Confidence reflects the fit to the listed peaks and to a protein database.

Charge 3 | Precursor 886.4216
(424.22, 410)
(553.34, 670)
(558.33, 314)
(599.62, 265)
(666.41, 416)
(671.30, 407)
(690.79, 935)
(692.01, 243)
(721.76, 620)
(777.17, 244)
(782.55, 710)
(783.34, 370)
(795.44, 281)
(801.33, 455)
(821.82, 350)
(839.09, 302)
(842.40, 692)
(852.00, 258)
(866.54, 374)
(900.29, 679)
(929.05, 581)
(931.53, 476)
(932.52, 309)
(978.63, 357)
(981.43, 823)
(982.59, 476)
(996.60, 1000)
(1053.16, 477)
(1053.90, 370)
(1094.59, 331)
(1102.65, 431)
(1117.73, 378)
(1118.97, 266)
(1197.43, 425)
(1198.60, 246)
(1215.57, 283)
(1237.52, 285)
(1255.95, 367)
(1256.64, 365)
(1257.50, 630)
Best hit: AIEDEGSVVDTVGQYLDAELENYK (99%)
Elemental formula: C115H177N27O45
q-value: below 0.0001
Stretches of unproven order: A1-I2, E3-E5, G6-S7, T11-V12, G13-Q14, N22-Y23
Identified fragments: 996.60 = b19^2+ | 981.43 = y8 | 782.55 = b15^2+ | 900.29 = b9 | 553.34 = y4 | 1257.50 = y10 | 721.76 = y12^2+ | 929.05 = y16^2+ | 1053.16 = b20^2+ | 982.59 = y8 M+1 | 801.33 = b8 | 666.41 = y5 | 424.22 = y3 | 1117.73 = b21^2+ | 866.54 = y7 | 1255.95 = b23^2+ | 978.63 = y17^2+ | 821.82 = y14^2+ | 1094.59 = y9 | 558.33 = b5 | 839.09 = b16^2+ | 1237.52 = y22^2+ | 1215.57 = b12 | 795.44 = y6 | 599.62 = b12-H2O^2+ | 777.17 = y6-H2O

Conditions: The sample comes from Eubacterium limosum. Recorded for this sample: strain: ATCC 8486; genome: CP019962.1; material: cells; treatment: gamma-butyrobetaine as growth substrate; dose: 50 mM; medium: defined anaerobic low salt medium. Digest: trypsin. Acquisition instrument: Orbitrap Fusion. Fragment m/z values are accurate only to about 0.5.